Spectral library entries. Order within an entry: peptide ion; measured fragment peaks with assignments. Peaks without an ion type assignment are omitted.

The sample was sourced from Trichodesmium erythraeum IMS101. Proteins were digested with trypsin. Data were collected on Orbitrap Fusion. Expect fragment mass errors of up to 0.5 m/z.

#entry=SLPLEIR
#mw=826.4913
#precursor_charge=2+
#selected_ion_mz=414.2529
MZ=157.16|INT=12 y1-H2O
MZ=173.13|INT=23 a2
MZ=175.12|INT=53 y1
MZ=183.17|INT=35 b2-H2O
MZ=201.14|INT=19 b2
MZ=271.15|INT=9 y2-NH3
MZ=288.20|INT=50 y2
MZ=314.15|INT=27 y5²⁺
MZ=400.19|INT=16 y3-NH3
MZ=417.26|INT=45 y3
MZ=530.30|INT=100 y4
MZ=627.33|INT=68 y5
$$$$
Certainty: high